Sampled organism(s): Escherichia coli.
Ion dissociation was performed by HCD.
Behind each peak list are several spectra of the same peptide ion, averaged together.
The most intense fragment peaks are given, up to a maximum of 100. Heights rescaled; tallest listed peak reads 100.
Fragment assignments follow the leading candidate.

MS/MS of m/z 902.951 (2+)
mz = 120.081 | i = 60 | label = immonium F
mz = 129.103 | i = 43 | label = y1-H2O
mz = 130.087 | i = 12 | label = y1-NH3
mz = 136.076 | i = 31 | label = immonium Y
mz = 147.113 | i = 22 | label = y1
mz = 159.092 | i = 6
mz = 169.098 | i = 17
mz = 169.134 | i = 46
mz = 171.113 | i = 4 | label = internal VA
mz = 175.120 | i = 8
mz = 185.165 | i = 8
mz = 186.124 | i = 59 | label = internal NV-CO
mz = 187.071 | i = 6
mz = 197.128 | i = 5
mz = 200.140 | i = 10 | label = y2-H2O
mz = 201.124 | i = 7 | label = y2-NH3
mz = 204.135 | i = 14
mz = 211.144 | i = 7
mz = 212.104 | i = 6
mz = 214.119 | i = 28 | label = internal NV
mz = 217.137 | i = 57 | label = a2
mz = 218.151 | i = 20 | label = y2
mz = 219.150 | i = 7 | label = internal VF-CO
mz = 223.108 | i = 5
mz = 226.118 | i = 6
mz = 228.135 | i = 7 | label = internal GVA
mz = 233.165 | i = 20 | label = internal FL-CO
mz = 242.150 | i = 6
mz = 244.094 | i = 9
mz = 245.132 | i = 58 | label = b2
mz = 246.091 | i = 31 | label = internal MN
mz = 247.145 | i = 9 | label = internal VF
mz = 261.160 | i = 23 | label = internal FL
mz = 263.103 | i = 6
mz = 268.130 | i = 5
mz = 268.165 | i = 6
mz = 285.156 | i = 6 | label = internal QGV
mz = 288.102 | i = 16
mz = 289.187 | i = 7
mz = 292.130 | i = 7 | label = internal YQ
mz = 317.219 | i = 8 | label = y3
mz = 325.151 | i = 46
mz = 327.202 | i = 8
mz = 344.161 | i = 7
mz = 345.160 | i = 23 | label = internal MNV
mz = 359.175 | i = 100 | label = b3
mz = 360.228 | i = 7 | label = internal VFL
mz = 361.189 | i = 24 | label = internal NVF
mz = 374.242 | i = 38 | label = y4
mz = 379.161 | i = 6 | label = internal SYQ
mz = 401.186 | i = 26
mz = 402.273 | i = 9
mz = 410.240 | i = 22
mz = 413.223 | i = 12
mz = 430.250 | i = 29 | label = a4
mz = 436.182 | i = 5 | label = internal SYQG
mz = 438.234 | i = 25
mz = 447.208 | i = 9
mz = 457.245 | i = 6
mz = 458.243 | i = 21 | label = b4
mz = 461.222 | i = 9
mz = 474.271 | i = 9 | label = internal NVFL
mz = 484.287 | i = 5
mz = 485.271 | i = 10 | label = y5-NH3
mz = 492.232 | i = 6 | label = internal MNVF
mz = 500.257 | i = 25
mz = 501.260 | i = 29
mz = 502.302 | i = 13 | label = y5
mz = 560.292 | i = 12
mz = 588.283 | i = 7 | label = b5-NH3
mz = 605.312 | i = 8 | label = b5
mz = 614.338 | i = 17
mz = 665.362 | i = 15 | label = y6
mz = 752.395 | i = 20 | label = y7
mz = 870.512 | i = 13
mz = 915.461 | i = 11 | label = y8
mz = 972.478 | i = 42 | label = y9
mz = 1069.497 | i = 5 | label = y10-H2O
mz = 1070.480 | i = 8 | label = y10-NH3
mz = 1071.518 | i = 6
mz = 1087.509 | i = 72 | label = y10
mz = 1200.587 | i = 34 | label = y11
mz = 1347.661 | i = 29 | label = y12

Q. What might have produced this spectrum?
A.
1) LMNVFLN(+0.98)GYSYQGVAK, 99%

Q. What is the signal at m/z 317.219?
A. At m/z 317.219: y3, corresponding to the last 3 residues (VAK), charge 1+.

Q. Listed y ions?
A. y1, y2, y3, y4, y5, y6, y7, y8, y9, y10, y11 and y12.

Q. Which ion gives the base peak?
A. You are looking at b3 at m/z 359.175, which corresponds to the first 3 residues (LMN), charge 1+.

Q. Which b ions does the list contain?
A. b2, b3, b4 and b5.